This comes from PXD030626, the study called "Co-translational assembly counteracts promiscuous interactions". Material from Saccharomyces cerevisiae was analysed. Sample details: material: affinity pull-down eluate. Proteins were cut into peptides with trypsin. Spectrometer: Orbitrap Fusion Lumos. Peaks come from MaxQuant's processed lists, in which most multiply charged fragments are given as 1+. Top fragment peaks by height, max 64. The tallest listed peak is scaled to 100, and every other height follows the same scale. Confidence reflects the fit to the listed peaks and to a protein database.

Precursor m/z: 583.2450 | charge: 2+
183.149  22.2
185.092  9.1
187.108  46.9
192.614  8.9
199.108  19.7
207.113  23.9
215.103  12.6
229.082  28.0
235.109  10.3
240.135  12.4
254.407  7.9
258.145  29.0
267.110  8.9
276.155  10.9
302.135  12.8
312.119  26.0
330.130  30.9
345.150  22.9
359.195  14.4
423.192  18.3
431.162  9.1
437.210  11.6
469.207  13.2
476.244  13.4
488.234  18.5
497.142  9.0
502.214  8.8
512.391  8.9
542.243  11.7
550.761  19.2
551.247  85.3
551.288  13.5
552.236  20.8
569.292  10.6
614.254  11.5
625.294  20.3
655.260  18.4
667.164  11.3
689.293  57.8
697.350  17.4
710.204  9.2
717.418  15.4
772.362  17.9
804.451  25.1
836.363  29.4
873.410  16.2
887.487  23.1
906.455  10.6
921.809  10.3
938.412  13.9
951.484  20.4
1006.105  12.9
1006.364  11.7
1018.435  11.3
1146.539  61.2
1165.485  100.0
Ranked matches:
#1 (fo)-AETFHEM(ox)EK, probability 85%
Modified residues: formylation on the N-terminus and oxidation on M7 | Molecular formula: C49H72N12O19S | Precursor error: -0.3 ppm | Bonds covered: 6 of 8 | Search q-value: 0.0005
Identified fragments:
229.08	b2
258.15	y2-18
276.16	y2
302.14	a3
312.12	b3-18
330.13	b3
345.15	y5(2+)
359.20	y3-64
423.19	y3
437.21	y7-64(2+)
469.21	y7(2+)
488.23	y4-64
551.25	parent-64(2+)
552.24	y4
614.25	b5
625.29	y5-64
689.29	y5
772.36	y6-64
836.36	y6
873.41	y7-64
1165.49	parent